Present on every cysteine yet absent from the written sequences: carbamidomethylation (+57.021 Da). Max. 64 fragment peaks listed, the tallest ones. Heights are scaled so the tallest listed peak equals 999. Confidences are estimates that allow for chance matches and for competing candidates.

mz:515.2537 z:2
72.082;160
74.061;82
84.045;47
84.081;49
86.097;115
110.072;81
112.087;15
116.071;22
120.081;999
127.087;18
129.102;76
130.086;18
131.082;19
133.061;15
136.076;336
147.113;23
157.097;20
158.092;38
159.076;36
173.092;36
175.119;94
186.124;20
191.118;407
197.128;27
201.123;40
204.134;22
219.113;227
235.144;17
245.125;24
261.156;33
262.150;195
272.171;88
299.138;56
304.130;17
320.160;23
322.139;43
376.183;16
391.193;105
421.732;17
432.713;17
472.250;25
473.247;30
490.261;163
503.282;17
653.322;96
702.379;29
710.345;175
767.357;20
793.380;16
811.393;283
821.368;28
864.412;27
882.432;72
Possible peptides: {"FATGYVESR": 0.99}
Modified residues: none | Chemical formula: C46H68N12O15 | Calculated mass: 1028.4927 Da | Precursor error: +0.1 ppm | Cleavages seen: 8 of 8 | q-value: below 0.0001
Ions assigned: 72.082 imm(V), 74.061 imm(T), 84.045 imm(E-18), 112.087 imm(R-17), 120.081 imm(F), 131.082 int TG-28, 136.076 imm(Y), 158.092 y1-17, 159.076 int TG, 173.092 int AT, 175.119 y1, 191.118 a2, 219.113 b2, 245.125 y2-17, 262.150 y2, 304.130 int TGY-18, 320.160 b3, 322.139 int TGY, 391.193 y3, 432.713 y8-18^2, 472.250 y4-18, 490.261 y4, 653.322 y5, 710.345 y6, 793.380 y7-18, 811.393 y7, 864.412 y8-18, 882.432 y8

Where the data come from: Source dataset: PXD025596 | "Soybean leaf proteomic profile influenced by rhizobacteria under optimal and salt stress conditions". The origin of the sample is Glycine max. Soybean seeds were inoculated with the rhizobacteria Rhizobium sp. SL42, Hydrogenophaga sp. SL48, or both, with or without Bradyrhizobium japonicum, and grown under optimal or 150 mM NaCl conditions. Leaf proteomes were compared between inoculated and control plants to study growth promotion and salt stress responses. Experimental condition: material: leaf; setting: growth chamber, vermiculite; time: 28 days after planting. Proteins were subjected to digestion with trypsin. The peptides were measured on Q Exactive HF.